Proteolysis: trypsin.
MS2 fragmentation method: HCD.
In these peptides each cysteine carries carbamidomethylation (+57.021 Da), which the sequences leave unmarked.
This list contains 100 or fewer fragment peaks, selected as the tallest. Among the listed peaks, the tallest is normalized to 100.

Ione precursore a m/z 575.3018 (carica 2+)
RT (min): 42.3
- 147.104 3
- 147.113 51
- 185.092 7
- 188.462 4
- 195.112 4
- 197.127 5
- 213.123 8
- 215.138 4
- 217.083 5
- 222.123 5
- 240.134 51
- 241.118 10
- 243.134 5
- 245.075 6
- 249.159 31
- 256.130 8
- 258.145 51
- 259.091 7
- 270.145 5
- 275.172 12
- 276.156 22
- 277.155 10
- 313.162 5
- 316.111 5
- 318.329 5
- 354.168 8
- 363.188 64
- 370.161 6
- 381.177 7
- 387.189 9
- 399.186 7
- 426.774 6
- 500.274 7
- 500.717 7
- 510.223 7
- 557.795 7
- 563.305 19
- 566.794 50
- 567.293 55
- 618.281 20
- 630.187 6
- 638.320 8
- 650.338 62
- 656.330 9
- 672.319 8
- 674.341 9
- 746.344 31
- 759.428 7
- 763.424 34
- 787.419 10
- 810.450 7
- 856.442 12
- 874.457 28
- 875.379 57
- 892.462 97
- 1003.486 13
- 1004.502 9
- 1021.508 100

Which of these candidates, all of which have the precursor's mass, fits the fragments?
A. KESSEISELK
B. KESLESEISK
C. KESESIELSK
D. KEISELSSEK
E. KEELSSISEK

E, peptide KEELSSISEK.

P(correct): 99%
Annotation:
- 147.11: y1+
- 215.14: EL-CO internal
- 217.08: SE internal
- 240.13: b2-H2O+
- 241.12: b2-NH3+
- 243.13: EL internal
- 258.15: b2+
- 259.09: EE internal
- 276.16: y2+
- 363.19: y3+
- 370.16: b3-NH3+
- 387.19: b3+
- 500.27: b4+
- 563.31: y5+
- 566.79: precursor-NH3++
- 567.29: precursor-NH3++ M+1
- 650.34: y6+
- 656.33: b6-H2O+
- 674.34: b6+
- 759.43: a7+
- 763.42: y7+
- 787.42: b7+
- 856.44: b8-H2O+
- 874.46: b8+
- 892.46: y8+
- 1003.49: b9+
- 1021.51: y9+